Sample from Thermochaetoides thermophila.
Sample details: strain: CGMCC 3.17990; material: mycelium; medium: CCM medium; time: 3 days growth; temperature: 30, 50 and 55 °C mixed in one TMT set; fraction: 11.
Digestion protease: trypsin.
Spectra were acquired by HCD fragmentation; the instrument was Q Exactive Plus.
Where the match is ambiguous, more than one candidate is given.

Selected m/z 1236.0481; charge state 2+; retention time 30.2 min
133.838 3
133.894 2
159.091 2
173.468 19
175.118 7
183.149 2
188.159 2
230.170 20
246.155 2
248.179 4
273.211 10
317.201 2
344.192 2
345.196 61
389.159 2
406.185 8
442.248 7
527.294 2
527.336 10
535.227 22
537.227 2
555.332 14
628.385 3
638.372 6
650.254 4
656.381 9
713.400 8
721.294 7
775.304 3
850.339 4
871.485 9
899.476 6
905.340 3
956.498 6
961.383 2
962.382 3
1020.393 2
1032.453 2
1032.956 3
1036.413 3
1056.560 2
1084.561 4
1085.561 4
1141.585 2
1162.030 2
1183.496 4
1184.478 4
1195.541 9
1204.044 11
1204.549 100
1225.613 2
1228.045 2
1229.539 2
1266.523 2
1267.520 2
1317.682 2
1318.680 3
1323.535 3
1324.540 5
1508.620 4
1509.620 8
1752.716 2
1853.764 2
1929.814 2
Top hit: [TMT6plex]-DPITGWGQGM[Oxidation]FWEADEC[Carbamidomethyl]AR
Chance of being right: 0.99
Runners-up: none close
Precursor error: -2.8 ppm; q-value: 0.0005; Source protein: D-xylose 1-dehydrogenase (NADP(+), D-xylono-1,5-lactone-forming) (CTHT_0008410, G0S017); Location: 318-336
Interpreted peaks: imm. W = 159.09 | y1 = 175.12 | tag ion = 230.17 | y2 = 246.16 | a1 = 317.20 | b1 = 345.20 | y3-NH3 = 389.16 | y3 = 406.19 | b2 = 442.25 | a3 = 527.34 | y4 = 535.23 | b3 = 555.33 | a4 = 628.39 | b4-H2O = 638.37 | y5 = 650.25 | b4 = 656.38 | b5 = 713.40 | y6 = 721.29 | y7 = 850.34 | a6 = 871.49 | b6 = 899.48 | b7 = 956.50 | y8 = 1036.41 | a8 = 1056.56 | b8 = 1084.56 | b8 13C = 1085.56 | b9 = 1141.59 | precursor-CH4SO^2 = 1204.04 | y10-CH4SO = 1266.52 | y10-CH4SO 13C = 1267.52 | y11-CH4SO = 1323.54 | y11-CH4SO 13C = 1324.54 | y13-CH4SO = 1508.62